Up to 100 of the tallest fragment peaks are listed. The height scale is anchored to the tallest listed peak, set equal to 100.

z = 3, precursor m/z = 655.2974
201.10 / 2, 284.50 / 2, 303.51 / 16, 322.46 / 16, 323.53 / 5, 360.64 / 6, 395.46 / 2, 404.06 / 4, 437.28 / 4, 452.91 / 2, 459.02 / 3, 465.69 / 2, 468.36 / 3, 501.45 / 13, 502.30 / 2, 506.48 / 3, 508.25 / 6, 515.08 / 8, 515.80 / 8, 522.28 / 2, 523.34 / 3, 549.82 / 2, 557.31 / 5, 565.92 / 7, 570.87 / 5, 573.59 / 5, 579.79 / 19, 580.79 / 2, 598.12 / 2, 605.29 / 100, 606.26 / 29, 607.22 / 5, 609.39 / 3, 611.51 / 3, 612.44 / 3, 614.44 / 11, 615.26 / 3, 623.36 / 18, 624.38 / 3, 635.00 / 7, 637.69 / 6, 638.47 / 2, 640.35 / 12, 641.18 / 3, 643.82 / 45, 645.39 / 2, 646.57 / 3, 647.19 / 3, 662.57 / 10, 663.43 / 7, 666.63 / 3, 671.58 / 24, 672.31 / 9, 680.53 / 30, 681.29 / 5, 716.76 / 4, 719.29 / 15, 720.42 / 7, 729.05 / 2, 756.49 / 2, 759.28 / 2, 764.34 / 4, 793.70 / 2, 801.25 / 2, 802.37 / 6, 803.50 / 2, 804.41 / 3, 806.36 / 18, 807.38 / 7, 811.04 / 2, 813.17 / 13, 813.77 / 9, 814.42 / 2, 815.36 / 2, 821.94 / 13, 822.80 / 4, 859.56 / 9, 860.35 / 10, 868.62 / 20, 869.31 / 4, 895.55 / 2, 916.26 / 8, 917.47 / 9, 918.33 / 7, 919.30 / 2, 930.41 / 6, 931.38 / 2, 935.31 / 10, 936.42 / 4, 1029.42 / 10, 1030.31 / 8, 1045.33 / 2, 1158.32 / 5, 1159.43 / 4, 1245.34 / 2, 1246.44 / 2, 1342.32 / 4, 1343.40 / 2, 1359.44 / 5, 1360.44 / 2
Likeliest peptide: DIDYHGTGGIESNPADFR
Certainty: almost certain, 99%
Chemical formula: C84H122N24O31; Theoretical neutral mass: 1962.8708 Da; Bond coverage: 12 of 17; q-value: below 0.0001; From protein: Small ribosomal subunit protein uS10 (BEMITA_LOCUS6754, A0A9P0F4I9); Residues: 5-22; Organism: Bemisia tabaci; Observed mass: 1962.870 Da
Peak identities: 437.28 = y(3); 508.25 = y(4); 605.29 = y(5); 303.51 = y(5)++; 719.29 = y(6); 806.36 = y(7); 935.31 = y(8); 811.04 = y(15)++; 868.62 = y(16)++; 802.37 = b(7); 916.26 = b(9); 1029.42 = b(10); 515.08 = b(10)++; 579.79 = b(11)++; 1359.44 = b(13); 680.53 = b(13)++; 764.34 = b(15)++; 821.94 = b(16)++; 895.55 = b(17)++; 917.47 = y(8)-H2O; 614.44 = b(12)-H2O++; 322.46 = b(5)++ or y(2); 623.36 = b(12)++ or y(12)-H2O++; 813.17 = b(16)-H2O++ or b(16)-NH3++; 859.56 = y(16)-H2O++ or b(8); 606.26 = y(5) iso1; 720.42 = y(6) iso1; 803.50 = b(7) iso1; 807.38 = y(7) iso1; 936.42 = y(8) iso1; 1030.31 = b(10) iso1; 1360.44 = b(13) iso1

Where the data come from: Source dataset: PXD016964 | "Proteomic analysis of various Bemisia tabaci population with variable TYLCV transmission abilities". Organism of origin: Bemisia tabaci. Sample details: material: whole adult insects; medium: cotton seedlings. Protease used: trypsin. These spectra were measured on LTQ Orbitrap Velos. MS2 resolution: low (0.5 m/z tolerance).